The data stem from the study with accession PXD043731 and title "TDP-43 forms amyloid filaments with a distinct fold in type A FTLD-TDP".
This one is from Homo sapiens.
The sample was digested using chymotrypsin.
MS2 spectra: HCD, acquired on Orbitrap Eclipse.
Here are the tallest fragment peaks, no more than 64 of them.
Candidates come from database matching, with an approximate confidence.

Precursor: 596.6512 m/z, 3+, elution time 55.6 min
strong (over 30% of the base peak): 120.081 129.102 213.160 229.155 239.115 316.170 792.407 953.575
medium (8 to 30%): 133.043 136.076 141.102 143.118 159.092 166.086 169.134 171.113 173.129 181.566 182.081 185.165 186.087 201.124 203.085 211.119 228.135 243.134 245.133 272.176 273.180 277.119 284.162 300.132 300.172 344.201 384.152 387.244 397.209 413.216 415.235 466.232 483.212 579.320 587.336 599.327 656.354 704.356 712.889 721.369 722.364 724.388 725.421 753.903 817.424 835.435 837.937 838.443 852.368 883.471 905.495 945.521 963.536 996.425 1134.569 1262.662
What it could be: {"INNAIKNDLASRNPTF": "99%"}
Modifications: none
Precursor error: -0.5 ppm
Matched intensity: 21%
Cleavages seen: 10 of 15
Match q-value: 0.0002
Neutral mass: 1786.932 Da
Residues whose order the peaks leave open: N3-A4, N7-D8, S11-N13, P14-T15
Explained peaks:
120.081  immonium F
166.086  y1+
228.135  b2+
413.216  b4+
712.889  b13++
721.369  y6+
792.407  y7+
837.937  y15++
838.443  y15++ 13C
883.471  b8+
905.495  y8+
1134.569  y10+
1262.662  y11+